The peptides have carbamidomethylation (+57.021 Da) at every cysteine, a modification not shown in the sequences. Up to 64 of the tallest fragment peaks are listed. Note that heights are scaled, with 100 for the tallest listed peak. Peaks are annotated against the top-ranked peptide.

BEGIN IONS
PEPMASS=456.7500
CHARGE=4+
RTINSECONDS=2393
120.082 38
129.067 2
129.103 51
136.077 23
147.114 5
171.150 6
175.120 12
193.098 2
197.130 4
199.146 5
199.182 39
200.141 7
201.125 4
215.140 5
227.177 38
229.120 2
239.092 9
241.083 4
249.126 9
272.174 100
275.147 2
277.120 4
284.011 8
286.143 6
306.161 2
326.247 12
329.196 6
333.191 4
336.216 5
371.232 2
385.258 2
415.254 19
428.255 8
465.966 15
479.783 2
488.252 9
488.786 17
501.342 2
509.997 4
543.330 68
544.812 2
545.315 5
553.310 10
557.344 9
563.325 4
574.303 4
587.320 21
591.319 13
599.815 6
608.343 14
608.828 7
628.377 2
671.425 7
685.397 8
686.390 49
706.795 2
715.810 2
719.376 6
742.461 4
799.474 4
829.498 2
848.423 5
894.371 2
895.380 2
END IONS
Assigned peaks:
175.120 → y1
333.191 → y3
543.330 → y5
671.425 → y6
336.216 → y6^2+
742.461 → y7
829.498 → y8
415.254 → y8^2+
488.786 → y9^2+
553.310 → y10^2+
371.232 → b3
428.255 → b4
591.319 → b5
719.376 → b6
848.423 → b7
479.783 → y9-H2O^2+
608.828 → y11-NH3^2+
563.325 → a5
120.082 → F immonium
136.077 → Y immonium
Likeliest peptide: KIEGYQEFSAKPLASR [very high]
Mods: none; Elemental formula: C82H130N22O25; Monoisotopic mass: 1822.9577 Da; Mass error: +7.2 ppm; Bond coverage: 11 of 15; Protein match: AT-rich interactive domain-containing protein 5B (ARID5B, Q14865); Protein positions: 496-511; Measured neutral mass: 1822.971 Da; Residues whose order the peaks leave open: K1-E3, P12-L13, A14-S15

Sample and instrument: The biological material was derived from Homo sapiens. Cleavage enzyme: trypsin. Method used for fragmentation: HCD.